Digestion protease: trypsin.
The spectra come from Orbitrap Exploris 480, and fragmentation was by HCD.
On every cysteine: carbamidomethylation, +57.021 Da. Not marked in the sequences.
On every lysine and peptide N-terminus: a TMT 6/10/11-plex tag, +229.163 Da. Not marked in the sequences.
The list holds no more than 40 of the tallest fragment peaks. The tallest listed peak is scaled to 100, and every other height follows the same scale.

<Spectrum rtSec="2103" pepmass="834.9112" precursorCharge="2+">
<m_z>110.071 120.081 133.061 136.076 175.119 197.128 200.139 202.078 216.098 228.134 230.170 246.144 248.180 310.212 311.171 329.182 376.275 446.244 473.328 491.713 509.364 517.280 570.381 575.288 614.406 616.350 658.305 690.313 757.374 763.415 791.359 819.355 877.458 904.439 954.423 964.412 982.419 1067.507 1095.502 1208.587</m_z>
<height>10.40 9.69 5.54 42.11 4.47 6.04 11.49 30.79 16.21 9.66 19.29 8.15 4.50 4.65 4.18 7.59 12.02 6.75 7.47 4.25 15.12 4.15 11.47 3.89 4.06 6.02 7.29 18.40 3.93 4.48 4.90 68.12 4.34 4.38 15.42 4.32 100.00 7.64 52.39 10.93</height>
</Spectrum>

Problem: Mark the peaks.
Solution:
mz,ion
133.06,y1
136.08,imm. Y
216.10,internal TN
228.13,y2-H2O
230.17,whole tag
246.14,y2
311.17,internal LTN-H2O
329.18,internal LTN
446.24,b2
575.29,b3
690.31,b4
791.36,a5
819.36,b5
954.42,a6
964.41,b6-H2O
982.42,b6
1067.51,a7
1095.50,b7
1208.59,b8

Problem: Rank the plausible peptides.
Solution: TDEDEYILTNIN (0.99)

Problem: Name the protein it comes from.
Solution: ATP-dependent Clp protease ATP-binding subunit ClpX (clpX, A0AAJ1R5V8, Chryseobacterium gambrini), residues 271 to 282; number of other genes with the same peptide: 2.

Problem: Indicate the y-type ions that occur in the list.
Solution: y1 and y2.

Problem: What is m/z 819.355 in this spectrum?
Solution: m/z: 819.355 | Ion: b5 | Description: the first 5 residues (TDEDE), charge 1+